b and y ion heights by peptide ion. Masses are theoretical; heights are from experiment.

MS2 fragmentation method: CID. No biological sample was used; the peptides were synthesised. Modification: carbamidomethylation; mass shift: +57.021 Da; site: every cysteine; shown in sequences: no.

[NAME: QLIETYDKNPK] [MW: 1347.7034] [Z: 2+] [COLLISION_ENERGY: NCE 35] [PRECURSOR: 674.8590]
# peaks
242.150[8] [b2] 244.166[33] [y2] 355.234[19] [b3] 358.208[16] [y3] 433.224[3] [y7 2+]
484.277[6] [b4] 486.303[100] [y4] 497.746[12] [y8 2+] 554.288[23] [y9 2+] 585.324[2] [b5]
601.330[19] [y5] 610.830[16] [y10 2+] 748.388[2] [b6] 764.394[18] [y6] 863.415[34] [b7]
865.441[41] [y7] 991.509[8] [b8] 994.484[52] [y8] 1105.552[12] [b9] 1107.568[35] [y9]
1202.605[3] [b10]
END

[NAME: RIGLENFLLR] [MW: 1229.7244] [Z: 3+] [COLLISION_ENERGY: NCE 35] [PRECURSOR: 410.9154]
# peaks
175.119[8] [y1] 201.147[4] [y3 2+] 270.192[3] [b2] 274.681[10] [y4 2+] 285.174[13] [b5 2+]
288.203[65] [y2] 327.214[4] [b3] 331.703[24] [y5 2+] 342.195[12] [b6 2+] 396.224[5] [y6 2+]
401.287[100] [y3] 415.730[11] [b7 2+] 440.298[22] [b4] 472.272[19] [b8 2+] 528.814[7] [b9 2+]
548.355[17] [y4] 569.341[19] [b5] 662.398[12] [y5] 683.383[17] [b6] 830.452[3] [b7]
END

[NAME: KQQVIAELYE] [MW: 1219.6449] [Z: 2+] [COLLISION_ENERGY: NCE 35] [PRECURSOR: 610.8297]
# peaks
299.190[3] [b5 2+] 311.124[44] [y2] 385.219[3] [b3] 399.229[5] [b7 2+] 424.208[23] [y3]
455.771[25] [b8 2+] 484.288[21] [b4] 537.303[80] [b9 2+] 553.250[41] [y4] 597.372[49] [b5]
624.288[30] [y5] 668.409[28] [b6] 737.372[20] [y6] 797.452[41] [b7] 836.440[5] [y7]
910.536[100] [b8] 964.499[5] [y8] 1073.599[30] [b9] 1092.557[3] [y9]
END

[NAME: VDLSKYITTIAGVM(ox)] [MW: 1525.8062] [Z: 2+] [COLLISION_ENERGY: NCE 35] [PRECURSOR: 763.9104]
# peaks
265.122[8] [y2] 322.143[22] [y3] 328.187[4] [b3] 393.180[53] [y4] 410.234[4] [b7 2+]
415.219[4] [b4] 460.758[5] [b8 2+] 506.264[36] [y5] 511.282[1] [b9 2+] 543.314[21] [b5]
567.824[1] [b10 2+] 600.321[3] [y11 2+] 603.342[13] [b11 2+] 607.312[40] [y6] 631.853[32] [b12 2+]
656.863[13] [y12 2+] 681.387[48] [b13 2+] 706.377[22] [b6] 708.360[75] [y7] 819.461[97] [b7]
821.444[9] [y8] 920.509[34] [b8] 984.507[12] [y9] 1021.556[45] [b9] 1112.602[4] [y10]
1134.641[100] [b10] 1199.634[4] [y11] 1205.678[68] [b11] 1262.699[21] [b12] 1361.767[68] [b13]
END